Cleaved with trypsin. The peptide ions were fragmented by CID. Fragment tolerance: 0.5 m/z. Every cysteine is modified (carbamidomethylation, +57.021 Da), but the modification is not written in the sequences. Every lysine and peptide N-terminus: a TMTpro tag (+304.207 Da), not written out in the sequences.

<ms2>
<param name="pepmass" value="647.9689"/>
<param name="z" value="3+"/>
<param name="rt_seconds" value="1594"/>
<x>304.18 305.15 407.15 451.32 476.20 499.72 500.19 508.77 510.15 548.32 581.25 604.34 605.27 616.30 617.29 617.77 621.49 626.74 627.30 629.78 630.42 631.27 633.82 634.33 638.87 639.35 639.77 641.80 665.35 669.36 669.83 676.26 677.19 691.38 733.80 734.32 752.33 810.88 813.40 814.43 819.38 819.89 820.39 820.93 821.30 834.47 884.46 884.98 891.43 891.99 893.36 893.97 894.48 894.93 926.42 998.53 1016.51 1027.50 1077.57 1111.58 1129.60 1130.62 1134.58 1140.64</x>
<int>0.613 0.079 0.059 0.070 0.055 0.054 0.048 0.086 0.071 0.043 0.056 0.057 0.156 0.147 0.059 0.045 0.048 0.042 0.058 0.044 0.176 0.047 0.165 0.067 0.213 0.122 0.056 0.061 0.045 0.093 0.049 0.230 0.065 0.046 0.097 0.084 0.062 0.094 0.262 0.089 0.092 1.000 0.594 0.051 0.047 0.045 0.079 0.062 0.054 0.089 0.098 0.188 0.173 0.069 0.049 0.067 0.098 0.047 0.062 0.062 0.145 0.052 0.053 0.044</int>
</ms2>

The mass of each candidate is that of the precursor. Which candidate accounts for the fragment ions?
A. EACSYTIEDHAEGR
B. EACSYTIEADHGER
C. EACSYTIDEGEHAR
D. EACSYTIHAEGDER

D fits best. b and y ions matched to peaks: 10 for A, 12 for B, 10 for C and 18 for D.

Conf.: 0.99
Identified fragments: 819.89 is b12^2, 304.18 is y2, 813.40 is y7, 676.26 is y6, 630.42 is y11-H2O^2, 633.82 is b8^2, 605.27 is y5, 1129.60 is b7, 639.35 is y11^2, 1016.51 is b6, 733.80 is b10^2, 810.88 is b12-H2O^2, 669.36 is b9^2, 814.43 is y7 13C, 508.77 is b6^2, 884.46 is b13^2, 998.53 is b6-H2O, 677.19 is y6 13C, 752.33 is b4, 1111.58 is b7-H2O, 407.15 is y7^2, 476.20 is y4, 1130.62 is b7 13C, 926.42 is y8, 1027.50 is y9, 665.35 is b3